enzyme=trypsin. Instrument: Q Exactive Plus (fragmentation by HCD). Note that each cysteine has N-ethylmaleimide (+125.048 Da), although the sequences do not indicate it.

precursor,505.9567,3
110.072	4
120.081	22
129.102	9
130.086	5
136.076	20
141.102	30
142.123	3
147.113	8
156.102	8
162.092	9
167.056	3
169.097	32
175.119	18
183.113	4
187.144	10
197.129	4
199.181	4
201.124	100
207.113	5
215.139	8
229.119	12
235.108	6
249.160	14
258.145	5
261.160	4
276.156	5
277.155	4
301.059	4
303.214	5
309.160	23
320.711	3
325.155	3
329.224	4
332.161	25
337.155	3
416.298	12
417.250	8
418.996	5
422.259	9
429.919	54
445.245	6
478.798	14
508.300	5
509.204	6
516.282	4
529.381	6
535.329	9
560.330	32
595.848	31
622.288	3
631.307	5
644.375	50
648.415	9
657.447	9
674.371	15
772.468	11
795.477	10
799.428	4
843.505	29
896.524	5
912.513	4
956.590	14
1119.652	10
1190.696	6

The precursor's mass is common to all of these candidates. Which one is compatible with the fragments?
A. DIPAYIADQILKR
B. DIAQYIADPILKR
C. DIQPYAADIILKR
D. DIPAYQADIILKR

Option A: DIPAYIADQILKR. The b and y ion matches total 17 for A, 6 for B, 6 for C and 12 for D.

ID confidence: almost certain, 99%
Annotation: 136.076 (imm. Y); 141.102 (int PA-CO); 169.097 (int PA); 175.119 (y1); 201.124 (a2); 207.113 (int AY-CO); 229.119 (b2); 235.108 (int AY); 249.160 (int YI-CO); 277.155 (int YI); 303.214 (y2); 320.711 (y5-NH3(2+)); 329.224 (y5(2+)); 332.161 (int PAY); 416.298 (y3); 422.259 (y7(2+)); 429.919 (y11(3+)); 445.245 (int IPAY); 478.798 (y8(2+)); 516.282 (int PAYIA); 529.381 (y4); 560.330 (y9(2+)); 595.848 (y10(2+)); 631.307 (int PAYIAD); 644.375 (y11(2+)); 657.447 (y5); 772.468 (y6); 843.505 (y7); 956.590 (y8); 1119.652 (y9); 1190.696 (y10)